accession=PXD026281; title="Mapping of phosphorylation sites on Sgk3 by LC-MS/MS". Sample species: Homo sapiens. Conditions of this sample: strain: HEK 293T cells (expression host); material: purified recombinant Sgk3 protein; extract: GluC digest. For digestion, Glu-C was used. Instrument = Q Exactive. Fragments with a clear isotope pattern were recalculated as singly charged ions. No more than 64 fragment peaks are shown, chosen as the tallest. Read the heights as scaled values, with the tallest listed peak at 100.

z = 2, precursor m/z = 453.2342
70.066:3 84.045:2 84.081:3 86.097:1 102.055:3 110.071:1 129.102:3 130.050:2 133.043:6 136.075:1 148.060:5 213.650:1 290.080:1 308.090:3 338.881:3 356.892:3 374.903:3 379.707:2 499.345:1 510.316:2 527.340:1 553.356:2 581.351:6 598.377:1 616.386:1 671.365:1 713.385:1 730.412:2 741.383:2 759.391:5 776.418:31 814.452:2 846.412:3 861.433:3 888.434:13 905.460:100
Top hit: RLRTAC[Carbamidomethyl]E (prob. 80%)
Precursor neutral mass: 904.454 Da
Fragment ions:
* 905.46 = parent
* 581.35 = b5-NH3
* 133.04 = C(cam) immonium
* 148.06 = y1
* 308.09 = y2
* 102.06 = E immonium
* 84.05 = E-H2O immonium
* 510.32 = b4-NH3
* 130.05 = y1-H2O
* 741.38 = b6-NH3
* 379.71 = b6 2+
* 598.38 = b5
* 499.35 = a4
* 527.34 = b4
* 86.10 = L/I immonium
* 290.08 = y2-H2O